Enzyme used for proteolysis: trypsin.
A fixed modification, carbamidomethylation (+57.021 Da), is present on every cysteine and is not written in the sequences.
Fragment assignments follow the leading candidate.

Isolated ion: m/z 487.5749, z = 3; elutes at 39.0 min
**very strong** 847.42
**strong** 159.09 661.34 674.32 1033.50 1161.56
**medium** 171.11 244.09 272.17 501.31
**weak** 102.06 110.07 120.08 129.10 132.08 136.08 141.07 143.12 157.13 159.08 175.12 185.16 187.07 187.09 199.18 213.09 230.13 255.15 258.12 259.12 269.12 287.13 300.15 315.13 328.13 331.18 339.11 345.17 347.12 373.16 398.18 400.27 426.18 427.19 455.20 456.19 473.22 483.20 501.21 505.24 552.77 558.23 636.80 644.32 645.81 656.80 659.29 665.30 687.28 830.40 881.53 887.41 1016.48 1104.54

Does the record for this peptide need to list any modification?
None.

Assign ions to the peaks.
175.12 -> y1, 272.17 -> y2, 400.27 -> y3, 501.31 -> y4, 661.34 -> y5, 331.18 -> y5++, 847.42 -> y6, 1033.50 -> y7, 1104.54 -> y8, 552.77 -> y8++, 1161.56 -> y9, 645.81 -> y10++, 674.32 -> y11++, 171.11 -> b2, 300.15 -> b3, 255.15 -> y2-NH3, 644.32 -> y5-NH3, 830.40 -> y6-NH3, 1016.48 -> y7-NH3, 636.80 -> y10-H2O++, 665.30 -> y11-H2O++, 143.12 -> a2, 159.08 -> int GE-CO, 187.07 -> int GE, 230.13 -> int AW-CO, 244.09 -> int GEG, 258.12 -> int AW, 347.12 -> int WC, 102.06 -> imm. E, 159.09 -> imm. W

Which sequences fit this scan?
{"IGEGAWWCTKPR": "near certain"}